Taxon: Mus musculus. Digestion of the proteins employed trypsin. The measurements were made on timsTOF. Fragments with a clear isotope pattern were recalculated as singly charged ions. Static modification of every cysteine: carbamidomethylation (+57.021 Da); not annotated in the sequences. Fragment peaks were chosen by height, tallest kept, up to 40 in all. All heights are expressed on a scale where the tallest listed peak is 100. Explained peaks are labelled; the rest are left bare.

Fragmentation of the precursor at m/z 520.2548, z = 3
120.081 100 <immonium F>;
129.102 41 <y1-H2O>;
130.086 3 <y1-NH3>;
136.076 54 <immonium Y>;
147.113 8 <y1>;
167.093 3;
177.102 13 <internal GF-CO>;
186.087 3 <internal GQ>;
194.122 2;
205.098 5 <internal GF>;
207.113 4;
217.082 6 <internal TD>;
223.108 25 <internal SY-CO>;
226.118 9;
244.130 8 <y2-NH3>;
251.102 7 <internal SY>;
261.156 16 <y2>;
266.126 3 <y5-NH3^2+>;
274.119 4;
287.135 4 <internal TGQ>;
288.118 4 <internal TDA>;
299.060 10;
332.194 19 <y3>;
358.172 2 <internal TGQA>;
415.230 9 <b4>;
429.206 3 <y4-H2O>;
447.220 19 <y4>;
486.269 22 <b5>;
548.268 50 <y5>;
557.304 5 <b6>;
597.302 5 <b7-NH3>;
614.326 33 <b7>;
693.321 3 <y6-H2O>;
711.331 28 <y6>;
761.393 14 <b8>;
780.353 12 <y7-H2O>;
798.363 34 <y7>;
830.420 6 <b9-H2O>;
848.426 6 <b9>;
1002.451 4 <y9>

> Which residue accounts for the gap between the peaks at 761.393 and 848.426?
Difference 87.033, in line with serine (S) (residue mass 87.032).

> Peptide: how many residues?
It contains 15 residues.

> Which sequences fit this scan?
- KTGQAAGFSYTDANK	very high, 99%

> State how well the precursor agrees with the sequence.
The expected m/z is 520.2547, making the error +0.2 ppm.

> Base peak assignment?
Identity of m/z 120.081: immonium F - the immonium ion of phenylalanine.

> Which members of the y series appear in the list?
y1, y2, y3, y4, y5, y6, y7 and y9.